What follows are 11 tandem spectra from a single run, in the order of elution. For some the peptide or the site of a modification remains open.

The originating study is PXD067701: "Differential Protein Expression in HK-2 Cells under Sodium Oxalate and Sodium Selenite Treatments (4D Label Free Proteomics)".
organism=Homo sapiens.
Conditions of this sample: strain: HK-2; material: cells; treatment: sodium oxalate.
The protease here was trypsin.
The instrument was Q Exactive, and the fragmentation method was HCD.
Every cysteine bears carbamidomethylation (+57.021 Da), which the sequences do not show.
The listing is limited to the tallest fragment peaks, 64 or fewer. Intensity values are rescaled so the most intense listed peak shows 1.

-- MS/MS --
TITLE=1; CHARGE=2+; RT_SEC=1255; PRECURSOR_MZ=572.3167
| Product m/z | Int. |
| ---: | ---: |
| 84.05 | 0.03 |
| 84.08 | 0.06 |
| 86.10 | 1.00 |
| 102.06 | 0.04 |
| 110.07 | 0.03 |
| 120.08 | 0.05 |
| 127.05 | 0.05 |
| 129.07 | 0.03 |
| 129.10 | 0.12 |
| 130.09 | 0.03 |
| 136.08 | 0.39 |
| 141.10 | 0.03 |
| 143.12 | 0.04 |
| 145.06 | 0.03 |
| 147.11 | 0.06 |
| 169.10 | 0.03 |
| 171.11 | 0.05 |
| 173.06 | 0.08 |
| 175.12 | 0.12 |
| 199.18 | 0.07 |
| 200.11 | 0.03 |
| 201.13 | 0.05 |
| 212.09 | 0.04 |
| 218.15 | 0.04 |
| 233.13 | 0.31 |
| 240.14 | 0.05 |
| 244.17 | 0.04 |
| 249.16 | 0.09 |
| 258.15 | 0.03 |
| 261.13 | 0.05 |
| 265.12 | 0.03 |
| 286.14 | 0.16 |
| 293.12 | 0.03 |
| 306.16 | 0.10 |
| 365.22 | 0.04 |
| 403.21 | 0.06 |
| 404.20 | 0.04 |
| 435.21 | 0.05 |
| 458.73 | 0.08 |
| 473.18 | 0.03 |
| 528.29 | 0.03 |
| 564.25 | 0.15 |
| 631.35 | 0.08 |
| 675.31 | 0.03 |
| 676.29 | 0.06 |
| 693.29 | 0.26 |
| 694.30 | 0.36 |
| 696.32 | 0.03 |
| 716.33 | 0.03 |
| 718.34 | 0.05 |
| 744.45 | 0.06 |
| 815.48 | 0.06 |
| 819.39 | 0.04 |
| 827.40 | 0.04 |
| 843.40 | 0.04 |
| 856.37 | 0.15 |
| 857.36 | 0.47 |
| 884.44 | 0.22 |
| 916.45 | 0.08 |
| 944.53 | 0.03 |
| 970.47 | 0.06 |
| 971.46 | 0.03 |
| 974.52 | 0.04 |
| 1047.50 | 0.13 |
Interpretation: AGAEALSQAVAR
How sure: 0.45
Other possibilities: none
Peak assignments: 175.12 = y1 | 631.35 = y6 | 744.45 = y7 | 815.48 = y8 | 944.53 = y9 | 129.07 = b2 | 200.11 = b3 | 528.29 = y11-NH3²⁺ | 84.05 = imm(E-H2O) | 86.10 = imm(L/I) | 102.06 = imm(E)

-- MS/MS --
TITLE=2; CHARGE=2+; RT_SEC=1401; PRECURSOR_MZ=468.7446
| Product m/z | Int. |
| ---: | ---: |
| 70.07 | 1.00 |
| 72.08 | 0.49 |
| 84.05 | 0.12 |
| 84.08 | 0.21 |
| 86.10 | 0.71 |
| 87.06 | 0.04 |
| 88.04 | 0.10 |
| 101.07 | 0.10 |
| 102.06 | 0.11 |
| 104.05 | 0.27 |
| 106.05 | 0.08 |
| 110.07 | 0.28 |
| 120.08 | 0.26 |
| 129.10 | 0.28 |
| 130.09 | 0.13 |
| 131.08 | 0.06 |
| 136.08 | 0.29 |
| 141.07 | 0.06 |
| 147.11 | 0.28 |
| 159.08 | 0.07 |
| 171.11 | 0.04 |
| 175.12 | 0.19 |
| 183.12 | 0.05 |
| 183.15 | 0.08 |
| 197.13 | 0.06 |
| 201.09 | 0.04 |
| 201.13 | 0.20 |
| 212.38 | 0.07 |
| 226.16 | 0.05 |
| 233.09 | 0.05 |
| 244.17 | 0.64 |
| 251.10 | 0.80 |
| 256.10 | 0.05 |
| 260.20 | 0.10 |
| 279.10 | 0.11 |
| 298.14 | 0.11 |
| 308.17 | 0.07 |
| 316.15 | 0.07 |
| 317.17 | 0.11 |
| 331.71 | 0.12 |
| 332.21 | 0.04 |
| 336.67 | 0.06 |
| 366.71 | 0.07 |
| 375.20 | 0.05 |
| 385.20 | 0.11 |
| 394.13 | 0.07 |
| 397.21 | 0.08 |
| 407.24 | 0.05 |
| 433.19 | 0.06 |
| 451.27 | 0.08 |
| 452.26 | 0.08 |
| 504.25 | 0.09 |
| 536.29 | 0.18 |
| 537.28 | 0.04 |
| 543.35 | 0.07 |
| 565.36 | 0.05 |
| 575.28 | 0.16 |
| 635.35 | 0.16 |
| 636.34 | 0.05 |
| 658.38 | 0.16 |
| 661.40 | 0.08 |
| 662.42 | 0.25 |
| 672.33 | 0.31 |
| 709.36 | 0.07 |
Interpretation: DYDVTVPK
How sure: 0.90
Other possibilities: none
Peak assignments: 147.11 = y1 | 244.17 = y2 | 543.35 = y5 | 658.38 = y6 | 279.10 = b2 | 394.13 = b3 | 129.10 = y1-H2O | 130.09 = y1-NH3 | 226.16 = y2-H2O | 88.04 = a1 | 251.10 = a2 | 183.12 = int(VT-H2O) | 197.13 = int(VP) | 201.13 = int(VT) | 316.15 = int(DVT) | 70.07 = imm(P) | 72.08 = imm(V) | 84.08 = imm(K-NH3) | 136.08 = imm(Y)

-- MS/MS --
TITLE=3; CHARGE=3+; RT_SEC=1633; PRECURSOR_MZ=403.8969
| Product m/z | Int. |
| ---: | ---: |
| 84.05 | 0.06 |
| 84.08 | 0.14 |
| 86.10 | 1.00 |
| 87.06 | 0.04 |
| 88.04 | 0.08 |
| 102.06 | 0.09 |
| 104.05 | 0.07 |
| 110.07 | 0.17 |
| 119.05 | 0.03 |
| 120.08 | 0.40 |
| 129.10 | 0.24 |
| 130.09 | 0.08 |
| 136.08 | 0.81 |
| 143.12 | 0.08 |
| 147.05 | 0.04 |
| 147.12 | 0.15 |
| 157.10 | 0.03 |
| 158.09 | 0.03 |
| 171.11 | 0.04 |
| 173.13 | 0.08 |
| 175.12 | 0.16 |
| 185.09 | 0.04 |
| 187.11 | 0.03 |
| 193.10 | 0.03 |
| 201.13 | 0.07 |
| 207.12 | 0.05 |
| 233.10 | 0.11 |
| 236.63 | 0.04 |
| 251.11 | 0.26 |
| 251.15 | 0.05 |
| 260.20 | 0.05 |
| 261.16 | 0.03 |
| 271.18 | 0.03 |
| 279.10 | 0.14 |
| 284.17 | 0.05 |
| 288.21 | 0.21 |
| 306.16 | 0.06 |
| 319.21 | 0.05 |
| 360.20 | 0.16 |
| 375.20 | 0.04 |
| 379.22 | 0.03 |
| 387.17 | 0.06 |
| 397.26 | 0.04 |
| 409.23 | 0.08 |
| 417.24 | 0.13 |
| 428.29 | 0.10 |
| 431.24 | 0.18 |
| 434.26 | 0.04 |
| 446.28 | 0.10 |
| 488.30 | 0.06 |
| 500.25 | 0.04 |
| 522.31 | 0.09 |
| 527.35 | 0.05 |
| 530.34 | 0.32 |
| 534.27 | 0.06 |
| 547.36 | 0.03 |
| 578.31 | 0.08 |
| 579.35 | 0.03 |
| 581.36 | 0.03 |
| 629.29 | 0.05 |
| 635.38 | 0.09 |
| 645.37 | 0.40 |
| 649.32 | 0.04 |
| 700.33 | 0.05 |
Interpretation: DDRIEALLHK
How sure: 0.95
Other possibilities: none
Peak assignments: 147.12 = y1 | 284.17 = y2 | 397.26 = y3 | 387.17 = b3 | 500.25 = b4 | 629.29 = b5 | 700.33 = b6 | 129.10 = y1-H2O | 130.09 = y1-NH3 | 88.04 = a1 | 84.05 = imm(E-H2O) | 84.08 = imm(K-NH3) | 86.10 = imm(L/I) | 102.06 = imm(E) | 110.07 = imm(H)

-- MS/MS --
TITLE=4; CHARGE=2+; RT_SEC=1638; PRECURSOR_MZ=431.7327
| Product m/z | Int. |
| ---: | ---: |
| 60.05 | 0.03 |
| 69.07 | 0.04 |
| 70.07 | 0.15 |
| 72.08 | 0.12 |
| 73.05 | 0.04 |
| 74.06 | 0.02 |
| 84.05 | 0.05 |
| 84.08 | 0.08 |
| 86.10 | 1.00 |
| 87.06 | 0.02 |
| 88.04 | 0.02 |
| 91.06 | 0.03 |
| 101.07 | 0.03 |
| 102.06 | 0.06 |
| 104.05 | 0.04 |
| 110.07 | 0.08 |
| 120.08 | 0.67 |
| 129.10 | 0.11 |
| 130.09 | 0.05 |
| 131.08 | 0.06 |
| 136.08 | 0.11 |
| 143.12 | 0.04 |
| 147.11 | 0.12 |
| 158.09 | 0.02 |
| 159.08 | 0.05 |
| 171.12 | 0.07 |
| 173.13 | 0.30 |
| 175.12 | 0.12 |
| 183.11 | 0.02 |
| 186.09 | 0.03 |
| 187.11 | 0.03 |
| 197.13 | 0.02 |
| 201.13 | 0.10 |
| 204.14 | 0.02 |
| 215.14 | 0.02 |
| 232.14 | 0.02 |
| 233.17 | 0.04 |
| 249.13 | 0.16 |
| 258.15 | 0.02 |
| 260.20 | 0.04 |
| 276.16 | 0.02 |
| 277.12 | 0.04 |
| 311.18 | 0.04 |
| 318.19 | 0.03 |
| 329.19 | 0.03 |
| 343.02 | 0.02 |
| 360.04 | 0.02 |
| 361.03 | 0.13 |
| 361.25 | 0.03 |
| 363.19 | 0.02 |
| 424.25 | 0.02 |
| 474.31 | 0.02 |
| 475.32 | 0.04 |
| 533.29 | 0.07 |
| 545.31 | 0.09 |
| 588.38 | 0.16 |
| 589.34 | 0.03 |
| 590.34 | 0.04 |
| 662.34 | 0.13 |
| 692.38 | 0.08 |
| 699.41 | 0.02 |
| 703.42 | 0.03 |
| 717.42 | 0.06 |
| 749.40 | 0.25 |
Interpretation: SIEGLMGR
How sure: 0.65
Other possibilities: none
Peak assignments: 175.12 = y1 | 232.14 = y2 | 363.19 = y3 | 533.29 = y5 | 662.34 = y6 | 201.13 = b2 | 158.09 = y1-NH3 | 183.11 = b2-H2O | 60.05 = a1 | 173.13 = a2 | 84.05 = imm(E-H2O) | 86.10 = imm(L/I) | 102.06 = imm(E) | 104.05 = imm(M)

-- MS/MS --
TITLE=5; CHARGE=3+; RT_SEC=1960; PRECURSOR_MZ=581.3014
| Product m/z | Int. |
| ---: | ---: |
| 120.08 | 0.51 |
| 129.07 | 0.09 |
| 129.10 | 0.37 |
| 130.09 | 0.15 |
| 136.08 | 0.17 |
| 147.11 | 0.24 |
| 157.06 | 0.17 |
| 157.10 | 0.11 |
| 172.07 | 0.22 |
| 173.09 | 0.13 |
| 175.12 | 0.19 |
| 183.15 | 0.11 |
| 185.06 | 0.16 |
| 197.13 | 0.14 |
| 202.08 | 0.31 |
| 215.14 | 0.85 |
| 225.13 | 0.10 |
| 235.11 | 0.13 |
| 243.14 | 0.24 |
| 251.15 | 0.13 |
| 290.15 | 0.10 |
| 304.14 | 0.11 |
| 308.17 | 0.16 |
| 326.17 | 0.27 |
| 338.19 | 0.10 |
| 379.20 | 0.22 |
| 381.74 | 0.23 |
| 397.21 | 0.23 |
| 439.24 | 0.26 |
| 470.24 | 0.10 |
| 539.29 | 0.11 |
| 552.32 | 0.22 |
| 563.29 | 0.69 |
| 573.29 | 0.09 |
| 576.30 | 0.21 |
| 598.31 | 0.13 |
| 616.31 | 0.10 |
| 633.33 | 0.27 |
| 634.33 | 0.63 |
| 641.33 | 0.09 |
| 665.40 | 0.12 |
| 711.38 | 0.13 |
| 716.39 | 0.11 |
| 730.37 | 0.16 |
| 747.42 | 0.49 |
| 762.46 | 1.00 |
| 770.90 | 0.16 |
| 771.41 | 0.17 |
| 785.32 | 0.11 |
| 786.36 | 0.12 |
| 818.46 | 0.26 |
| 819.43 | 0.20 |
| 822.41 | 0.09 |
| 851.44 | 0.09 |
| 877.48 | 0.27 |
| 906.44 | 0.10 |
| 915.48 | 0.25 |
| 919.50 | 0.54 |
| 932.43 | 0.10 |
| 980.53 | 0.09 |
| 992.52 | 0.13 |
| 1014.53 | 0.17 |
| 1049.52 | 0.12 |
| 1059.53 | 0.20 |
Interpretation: SNFELHVAQGDHFIK
How sure: 0.75
Other possibilities: none
Peak assignments: 147.11 = y1 | 915.48 = y8 | 1014.53 = y9 | 576.30 = y10²⁺ | 770.90 = y13²⁺ | 202.08 = b2 | 129.10 = y1-H2O | 130.09 = y1-NH3 | 641.33 = y5-H2O | 185.06 = b2-NH3 | 120.08 = imm(F) | 771.41 = y13²⁺ M+1

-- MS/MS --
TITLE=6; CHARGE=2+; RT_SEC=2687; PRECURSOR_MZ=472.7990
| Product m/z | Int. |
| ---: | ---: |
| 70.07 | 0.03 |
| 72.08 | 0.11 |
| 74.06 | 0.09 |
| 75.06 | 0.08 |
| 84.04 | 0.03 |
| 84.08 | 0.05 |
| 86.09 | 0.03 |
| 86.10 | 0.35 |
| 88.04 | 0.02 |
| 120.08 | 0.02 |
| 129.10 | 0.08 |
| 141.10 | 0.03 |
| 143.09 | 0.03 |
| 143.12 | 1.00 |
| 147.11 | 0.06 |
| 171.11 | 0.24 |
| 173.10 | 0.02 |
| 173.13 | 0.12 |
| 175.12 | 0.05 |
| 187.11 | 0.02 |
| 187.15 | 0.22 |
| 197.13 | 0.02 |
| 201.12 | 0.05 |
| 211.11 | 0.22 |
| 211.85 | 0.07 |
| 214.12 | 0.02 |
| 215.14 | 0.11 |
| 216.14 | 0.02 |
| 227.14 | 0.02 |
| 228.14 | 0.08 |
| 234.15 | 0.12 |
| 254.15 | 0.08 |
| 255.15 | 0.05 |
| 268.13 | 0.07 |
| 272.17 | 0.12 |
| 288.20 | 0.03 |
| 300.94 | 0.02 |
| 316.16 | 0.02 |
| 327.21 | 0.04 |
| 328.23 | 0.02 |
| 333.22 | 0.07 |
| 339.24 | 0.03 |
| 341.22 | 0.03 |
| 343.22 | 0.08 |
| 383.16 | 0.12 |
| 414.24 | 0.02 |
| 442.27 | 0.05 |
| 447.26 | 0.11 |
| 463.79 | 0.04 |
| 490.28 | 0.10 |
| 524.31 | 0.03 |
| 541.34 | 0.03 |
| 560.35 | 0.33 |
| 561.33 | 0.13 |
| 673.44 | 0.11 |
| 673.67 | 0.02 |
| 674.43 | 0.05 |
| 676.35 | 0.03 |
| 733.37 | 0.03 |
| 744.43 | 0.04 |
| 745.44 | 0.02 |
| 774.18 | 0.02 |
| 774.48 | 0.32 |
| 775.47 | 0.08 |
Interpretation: GITLLNVSK
How sure: 0.99
Other possibilities: none
Peak assignments: 147.11 = y1 | 234.15 = y2 | 333.22 = y3 | 447.26 = y4 | 560.35 = y5 | 673.44 = y6 | 774.48 = y7 | 171.11 = b2 | 272.17 = b3 | 129.10 = y1-H2O | 254.15 = b3-H2O | 143.12 = a2 | 463.79 = precursor-H2O²⁺ | 187.11 = int(VS) | 187.15 = int(IT-CO) | 197.13 = int(IT-H2O) | 214.12 = int(NV) | 215.14 = int(IT) | 228.14 = int(LN) | 327.21 = int(LNV) | 341.22 = int(LLN) | 442.27 = int(TLLN) | 72.08 = imm(V) | 74.06 = imm(T) | 84.08 = imm(K-NH3) | 86.10 = imm(L/I)

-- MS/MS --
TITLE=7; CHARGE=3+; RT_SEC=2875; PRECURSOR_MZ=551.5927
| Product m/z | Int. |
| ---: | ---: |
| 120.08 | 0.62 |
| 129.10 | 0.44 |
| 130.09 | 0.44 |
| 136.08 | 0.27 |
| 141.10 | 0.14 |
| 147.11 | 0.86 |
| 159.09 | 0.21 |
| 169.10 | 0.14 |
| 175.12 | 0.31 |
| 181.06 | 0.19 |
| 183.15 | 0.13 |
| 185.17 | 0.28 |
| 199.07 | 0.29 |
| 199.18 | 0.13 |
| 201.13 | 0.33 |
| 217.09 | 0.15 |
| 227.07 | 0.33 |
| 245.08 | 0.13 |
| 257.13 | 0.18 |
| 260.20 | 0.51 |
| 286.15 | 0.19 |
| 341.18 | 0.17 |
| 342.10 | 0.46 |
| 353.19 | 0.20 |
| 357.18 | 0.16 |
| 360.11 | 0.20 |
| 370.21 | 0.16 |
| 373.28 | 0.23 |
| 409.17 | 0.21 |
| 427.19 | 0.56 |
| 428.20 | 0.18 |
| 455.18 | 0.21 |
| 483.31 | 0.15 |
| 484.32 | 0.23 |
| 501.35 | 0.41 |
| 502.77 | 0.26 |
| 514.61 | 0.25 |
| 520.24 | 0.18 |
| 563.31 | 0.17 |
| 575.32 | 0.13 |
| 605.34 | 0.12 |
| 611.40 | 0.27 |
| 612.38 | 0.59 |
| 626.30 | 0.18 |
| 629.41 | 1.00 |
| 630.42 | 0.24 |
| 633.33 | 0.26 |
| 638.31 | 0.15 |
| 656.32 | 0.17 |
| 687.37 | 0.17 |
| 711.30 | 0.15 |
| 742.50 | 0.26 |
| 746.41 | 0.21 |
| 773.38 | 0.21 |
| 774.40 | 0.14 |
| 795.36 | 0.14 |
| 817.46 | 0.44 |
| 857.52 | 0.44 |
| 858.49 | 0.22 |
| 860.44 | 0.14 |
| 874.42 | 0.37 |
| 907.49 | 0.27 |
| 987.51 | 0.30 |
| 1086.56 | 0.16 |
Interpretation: PGAAMVEMADGYAVDR
How sure: 0.35
Other possibilities: none
Peak assignments: 175.12 = y1 | 795.36 = y7 | 428.20 = b5 | 656.32 = b7 | 638.31 = b7-H2O | 136.08 = imm(Y)

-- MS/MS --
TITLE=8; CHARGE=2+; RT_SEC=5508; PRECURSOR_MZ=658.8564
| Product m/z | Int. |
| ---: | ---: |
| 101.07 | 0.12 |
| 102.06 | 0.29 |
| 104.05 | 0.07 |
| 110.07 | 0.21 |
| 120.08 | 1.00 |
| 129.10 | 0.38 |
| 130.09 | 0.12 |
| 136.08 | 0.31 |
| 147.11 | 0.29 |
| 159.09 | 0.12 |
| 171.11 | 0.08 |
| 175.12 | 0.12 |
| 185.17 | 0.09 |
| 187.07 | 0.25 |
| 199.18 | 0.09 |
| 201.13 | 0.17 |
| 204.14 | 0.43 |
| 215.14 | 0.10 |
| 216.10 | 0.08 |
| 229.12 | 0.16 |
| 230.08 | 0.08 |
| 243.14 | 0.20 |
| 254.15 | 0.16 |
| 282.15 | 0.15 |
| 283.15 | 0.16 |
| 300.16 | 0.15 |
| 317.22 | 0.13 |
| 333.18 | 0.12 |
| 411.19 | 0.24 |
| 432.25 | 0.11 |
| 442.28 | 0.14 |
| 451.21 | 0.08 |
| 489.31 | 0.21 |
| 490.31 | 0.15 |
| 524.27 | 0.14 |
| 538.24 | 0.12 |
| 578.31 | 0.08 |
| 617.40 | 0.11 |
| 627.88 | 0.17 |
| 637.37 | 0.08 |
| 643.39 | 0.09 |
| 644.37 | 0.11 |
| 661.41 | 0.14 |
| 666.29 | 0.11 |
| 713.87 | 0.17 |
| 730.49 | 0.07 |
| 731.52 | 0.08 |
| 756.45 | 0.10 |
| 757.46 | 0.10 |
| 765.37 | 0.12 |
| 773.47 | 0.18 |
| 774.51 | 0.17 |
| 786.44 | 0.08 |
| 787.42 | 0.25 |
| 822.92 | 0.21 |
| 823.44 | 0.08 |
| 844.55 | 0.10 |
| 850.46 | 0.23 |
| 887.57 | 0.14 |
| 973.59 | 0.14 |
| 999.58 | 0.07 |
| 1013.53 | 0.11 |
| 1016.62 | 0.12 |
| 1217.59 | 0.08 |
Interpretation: VGFYSAFLVADK
How sure: 0.75
Other possibilities: none
Peak assignments: 147.11 = y1 | 333.18 = y3 | 432.25 = y4 | 850.46 = y8 | 1013.53 = y9 | 130.09 = y1-NH3 | 129.10 = a2 | 120.08 = imm(F) | 136.08 = imm(Y)

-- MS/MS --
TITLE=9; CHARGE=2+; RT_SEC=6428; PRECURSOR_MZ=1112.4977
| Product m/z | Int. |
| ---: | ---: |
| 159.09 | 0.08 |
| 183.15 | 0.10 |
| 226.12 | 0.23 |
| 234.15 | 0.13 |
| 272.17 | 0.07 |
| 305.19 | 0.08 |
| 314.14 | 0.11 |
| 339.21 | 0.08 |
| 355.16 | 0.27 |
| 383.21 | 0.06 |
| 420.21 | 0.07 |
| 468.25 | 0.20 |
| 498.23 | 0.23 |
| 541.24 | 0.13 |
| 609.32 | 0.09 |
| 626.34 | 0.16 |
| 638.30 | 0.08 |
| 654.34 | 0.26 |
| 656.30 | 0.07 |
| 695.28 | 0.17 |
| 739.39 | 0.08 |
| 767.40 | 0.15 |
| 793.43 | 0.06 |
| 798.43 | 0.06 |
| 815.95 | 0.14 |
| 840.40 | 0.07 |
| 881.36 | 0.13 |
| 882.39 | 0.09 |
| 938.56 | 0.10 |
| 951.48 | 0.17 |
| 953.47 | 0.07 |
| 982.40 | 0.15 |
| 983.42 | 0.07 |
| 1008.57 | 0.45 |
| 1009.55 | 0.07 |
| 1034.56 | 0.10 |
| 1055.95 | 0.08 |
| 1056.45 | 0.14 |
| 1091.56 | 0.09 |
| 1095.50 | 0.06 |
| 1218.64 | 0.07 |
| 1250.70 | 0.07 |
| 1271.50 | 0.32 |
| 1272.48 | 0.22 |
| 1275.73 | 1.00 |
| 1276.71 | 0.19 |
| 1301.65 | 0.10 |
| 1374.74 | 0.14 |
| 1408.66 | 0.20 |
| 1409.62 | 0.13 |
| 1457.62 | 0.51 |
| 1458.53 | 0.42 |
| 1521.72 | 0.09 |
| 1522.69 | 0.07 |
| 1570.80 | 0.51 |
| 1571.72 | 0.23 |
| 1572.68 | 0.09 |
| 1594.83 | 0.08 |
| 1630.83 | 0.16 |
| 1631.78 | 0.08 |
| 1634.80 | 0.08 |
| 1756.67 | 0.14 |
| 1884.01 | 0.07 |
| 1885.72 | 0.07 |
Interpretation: LPQEWLWCETWCDDASK
How sure: 0.99
Other possibilities: none
Peak assignments: 234.15 = y2 | 305.19 = y3 | 420.21 = y4 | 695.28 = y6 | 881.36 = y7 | 982.40 = y8 | 1271.50 = y10 | 1055.95 = y16²⁺ | 339.21 = b3 | 468.25 = b4 | 654.34 = b5 | 183.15 = a2 | 626.34 = a5 | 159.09 = imm(W) | 1056.45 = y16²⁺ M+1

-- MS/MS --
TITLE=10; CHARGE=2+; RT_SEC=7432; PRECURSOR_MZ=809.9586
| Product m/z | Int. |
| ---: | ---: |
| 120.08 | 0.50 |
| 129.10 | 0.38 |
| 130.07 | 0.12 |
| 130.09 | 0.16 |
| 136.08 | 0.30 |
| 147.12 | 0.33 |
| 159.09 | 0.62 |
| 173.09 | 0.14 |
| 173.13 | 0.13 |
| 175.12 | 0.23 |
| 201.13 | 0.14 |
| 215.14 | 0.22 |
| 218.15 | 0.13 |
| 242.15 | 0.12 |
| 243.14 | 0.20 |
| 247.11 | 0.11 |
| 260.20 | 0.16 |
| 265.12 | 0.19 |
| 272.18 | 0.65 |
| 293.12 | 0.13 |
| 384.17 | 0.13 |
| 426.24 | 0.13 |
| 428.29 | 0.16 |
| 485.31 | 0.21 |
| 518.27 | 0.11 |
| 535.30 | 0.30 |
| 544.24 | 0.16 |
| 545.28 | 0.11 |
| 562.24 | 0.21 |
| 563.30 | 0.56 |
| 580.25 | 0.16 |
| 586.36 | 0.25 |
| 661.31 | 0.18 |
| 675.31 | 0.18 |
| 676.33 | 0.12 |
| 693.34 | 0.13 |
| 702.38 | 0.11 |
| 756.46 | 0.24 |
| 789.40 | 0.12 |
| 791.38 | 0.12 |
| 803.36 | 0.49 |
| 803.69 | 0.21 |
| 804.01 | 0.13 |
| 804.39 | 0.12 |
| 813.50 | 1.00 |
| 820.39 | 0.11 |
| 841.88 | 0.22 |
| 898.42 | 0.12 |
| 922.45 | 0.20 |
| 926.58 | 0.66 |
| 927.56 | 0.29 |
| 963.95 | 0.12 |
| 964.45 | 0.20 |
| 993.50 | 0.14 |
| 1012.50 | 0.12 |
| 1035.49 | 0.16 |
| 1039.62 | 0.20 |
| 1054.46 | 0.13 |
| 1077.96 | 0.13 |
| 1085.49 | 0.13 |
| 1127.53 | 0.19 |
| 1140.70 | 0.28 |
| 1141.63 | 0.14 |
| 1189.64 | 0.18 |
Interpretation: EYWTLIGGITGPIAK
How sure: 0.99
Other possibilities: none
Peak assignments: 147.12 = y1 | 218.15 = y2 | 428.29 = y4 | 485.31 = y5 | 586.36 = y6 | 756.46 = y8 | 813.50 = y9 | 926.58 = y10 | 1140.70 = y12 | 293.12 = b2 | 580.25 = b4 | 693.34 = b5 | 129.10 = y1-H2O | 130.09 = y1-NH3 | 201.13 = y2-NH3 | 562.24 = b4-H2O | 675.31 = b5-H2O | 265.12 = a2 | 136.08 = imm(Y) | 159.09 = imm(W)

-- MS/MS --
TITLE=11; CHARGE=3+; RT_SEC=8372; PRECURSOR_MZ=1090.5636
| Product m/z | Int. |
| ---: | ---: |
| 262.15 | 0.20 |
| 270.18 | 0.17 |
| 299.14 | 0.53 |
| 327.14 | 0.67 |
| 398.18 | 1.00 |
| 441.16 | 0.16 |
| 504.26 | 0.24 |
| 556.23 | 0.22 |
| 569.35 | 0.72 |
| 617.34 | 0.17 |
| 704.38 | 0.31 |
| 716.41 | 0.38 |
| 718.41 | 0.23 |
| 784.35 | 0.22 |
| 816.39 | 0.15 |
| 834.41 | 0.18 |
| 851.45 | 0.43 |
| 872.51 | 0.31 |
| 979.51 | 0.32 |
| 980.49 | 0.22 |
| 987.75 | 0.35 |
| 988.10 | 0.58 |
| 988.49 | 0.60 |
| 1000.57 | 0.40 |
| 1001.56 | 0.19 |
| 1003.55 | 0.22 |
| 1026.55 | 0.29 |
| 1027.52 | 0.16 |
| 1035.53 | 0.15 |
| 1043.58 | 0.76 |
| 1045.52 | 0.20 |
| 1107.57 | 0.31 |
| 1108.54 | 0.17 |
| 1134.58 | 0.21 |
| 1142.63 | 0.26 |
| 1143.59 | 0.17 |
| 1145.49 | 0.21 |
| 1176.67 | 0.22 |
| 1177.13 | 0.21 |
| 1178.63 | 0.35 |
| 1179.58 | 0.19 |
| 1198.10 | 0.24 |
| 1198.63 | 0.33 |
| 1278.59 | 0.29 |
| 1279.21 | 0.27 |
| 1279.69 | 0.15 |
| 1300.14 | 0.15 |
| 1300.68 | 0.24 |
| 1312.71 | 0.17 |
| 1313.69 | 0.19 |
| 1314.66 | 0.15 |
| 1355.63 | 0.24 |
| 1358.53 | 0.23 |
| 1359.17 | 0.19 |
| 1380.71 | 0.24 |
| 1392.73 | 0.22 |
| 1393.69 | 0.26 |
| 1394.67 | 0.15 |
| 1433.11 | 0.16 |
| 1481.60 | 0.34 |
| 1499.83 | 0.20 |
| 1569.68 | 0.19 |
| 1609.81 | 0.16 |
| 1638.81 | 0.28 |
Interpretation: YYALCGFGGVLSCGLTHTAVVPLDLVK(+43.01)CR
How sure: 0.35
Other possibilities: none
Peak assignments: 718.41 = y5 | 1043.58 = y8 | 1142.63 = y9 | 1312.71 = y11 | 327.14 = b2 | 398.18 = b3 | 816.39 = y6-NH3 | 1026.55 = y8-NH3 | 299.14 = a2 | 270.18 = int(GVL)